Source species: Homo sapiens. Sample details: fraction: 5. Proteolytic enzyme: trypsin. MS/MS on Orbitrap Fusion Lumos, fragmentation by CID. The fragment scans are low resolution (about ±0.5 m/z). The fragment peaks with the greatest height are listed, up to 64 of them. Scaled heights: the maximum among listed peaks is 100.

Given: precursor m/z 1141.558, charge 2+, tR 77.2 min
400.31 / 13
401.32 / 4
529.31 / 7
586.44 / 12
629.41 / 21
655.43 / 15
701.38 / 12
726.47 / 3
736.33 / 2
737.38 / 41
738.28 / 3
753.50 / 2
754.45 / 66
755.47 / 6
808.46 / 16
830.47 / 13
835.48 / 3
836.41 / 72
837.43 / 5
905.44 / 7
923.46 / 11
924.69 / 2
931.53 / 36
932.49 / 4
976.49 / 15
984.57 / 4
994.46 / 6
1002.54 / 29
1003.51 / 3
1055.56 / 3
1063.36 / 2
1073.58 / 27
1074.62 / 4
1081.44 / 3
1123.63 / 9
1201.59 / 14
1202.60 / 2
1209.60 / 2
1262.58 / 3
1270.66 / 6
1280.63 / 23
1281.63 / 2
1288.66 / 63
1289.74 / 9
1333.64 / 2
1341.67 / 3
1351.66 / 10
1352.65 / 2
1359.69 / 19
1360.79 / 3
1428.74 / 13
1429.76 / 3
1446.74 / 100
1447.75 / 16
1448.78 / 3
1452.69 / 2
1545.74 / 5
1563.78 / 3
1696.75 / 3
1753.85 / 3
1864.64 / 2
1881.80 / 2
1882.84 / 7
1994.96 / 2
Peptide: (tmt)-AVEGC(triox)VSASQAATEDGQLLR
Estimated confidence: 80%
Alternative assignments: n/a
Measured neutral mass: 2281.101 Da
Annotated peaks: {"401.32": "y_3", "701.38": "y_6", "830.47": "y_7", "931.53": "y_8", "1002.54": "y_9", "1073.58": "y_10", "1201.59": "y_11", "1288.66": "y_12", "1359.69": "y_13", "1446.74": "y_14", "1545.74": "y_15", "1882.84": "y_18", "400.31": "b_2", "737.38": "b_5", "836.41": "b_6", "923.46": "b_7", "994.46": "b_8", "1081.44": "b_9", "1209.60": "b_10", "1280.63": "b_11", "1351.66": "b_12", "1452.69": "b_13", "1881.80": "b_17", "1994.96": "b_18", "984.57": "y_9-H2O", "1055.56": "y_10-H2O", "1270.66": "y_12-H2O", "1341.67": "y_13-H2O", "1428.74": "y_14-H2O", "905.44": "b_7-H2O", "976.49": "b_8-H2O", "1262.58": "b_11-H2O", "1333.64": "b_12-H2O", "1563.78": "b_14-H2O", "808.46": "a_6", "586.44": "y_5 or b_4", "738.28": "b_5 isotope", "837.43": "b_6 isotope", "932.49": "y_8 isotope", "1003.51": "y_9 isotope", "1074.62": "y_10 isotope", "1202.60": "y_11 isotope", "1281.63": "b_11 isotope", "1289.74": "y_12 isotope", "1352.65": "b_12 isotope", "1360.79": "y_13 isotope", "1447.75": "y_14 isotope"}